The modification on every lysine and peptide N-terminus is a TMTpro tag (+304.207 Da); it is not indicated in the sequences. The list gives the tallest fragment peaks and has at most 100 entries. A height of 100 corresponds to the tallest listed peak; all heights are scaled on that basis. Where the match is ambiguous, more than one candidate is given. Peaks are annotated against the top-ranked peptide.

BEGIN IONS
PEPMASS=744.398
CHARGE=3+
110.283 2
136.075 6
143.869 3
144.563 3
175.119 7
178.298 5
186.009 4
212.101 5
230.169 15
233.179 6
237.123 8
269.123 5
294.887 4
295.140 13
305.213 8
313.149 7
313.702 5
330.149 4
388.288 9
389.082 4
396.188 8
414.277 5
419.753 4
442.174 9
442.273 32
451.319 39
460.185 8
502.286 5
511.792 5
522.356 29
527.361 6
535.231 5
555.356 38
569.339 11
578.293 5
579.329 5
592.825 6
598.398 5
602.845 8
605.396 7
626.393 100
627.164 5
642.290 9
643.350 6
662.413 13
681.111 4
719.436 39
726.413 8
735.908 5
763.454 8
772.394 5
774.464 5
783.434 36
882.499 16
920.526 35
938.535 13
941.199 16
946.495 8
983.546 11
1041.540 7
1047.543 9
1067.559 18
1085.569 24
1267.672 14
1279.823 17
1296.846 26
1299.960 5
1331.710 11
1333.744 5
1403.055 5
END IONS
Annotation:
| m/z | ion |
|---|---|
| 626.39 | b3 |
| 451.32 | y1 |
| 719.44 | y5-CH4SO |
| 555.36 | b2 |
| 783.43 | y5 |
| 920.53 | b7-H2O |
| 442.27 | b1 |
| 522.36 | y2 |
| 1085.57 | b8 |
| 1067.56 | b8-H2O |
| 882.50 | y6-CH4SO |
| 1267.67 | b10-H2O |
| 938.54 | b7 |
| 662.41 | y4-CH4SO |
| 983.55 | y7-CH4SO |
| 1047.54 | y7 |
| 946.50 | y6 |
| 305.21 | intact tag |
| 460.19 | internal-PGGTM[Oxidation] |
| 726.41 | y4 |
| 313.15 | internal-PGGT |
| 605.40 | y3-CH4SO |
| 643.35 | b10^2 |
| 527.36 | a2 |
| 592.83 | b9^2 |
| 136.08 | imm(Y) |
| 598.40 | a3 |
| 414.28 | a1 |
| 313.70 | b3^2 |
| 212.10 | internal-PGG |
Proposed peptides: {"HLAPGGTM[Oxidation]VTYGGM[Oxidation]AK": "near certain, 99%"}
Monoisotopic mass: 2230.1735 Da
Bond coverage: 11 of 15
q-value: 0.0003
Source protein: Enoyl-[acyl-carrier-protein] reductase, mitochondrial (Mecr, Q9DCS3)
Protein positions: 275-290
Taxon: Mus musculus
Neutral mass: 2230.172 Da
Residues the ladder does not order: P4-T7, G13-M14

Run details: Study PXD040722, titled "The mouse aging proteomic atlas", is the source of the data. The sample material stems from Mus musculus. Recorded for this sample: strain: C57BL/6J; genotype: wild type; mixed in run: ages 6, 15, 24 and 30 months. The digestion used trypsin. Tandem mass spectra were obtained on Orbitrap Fusion Lumos.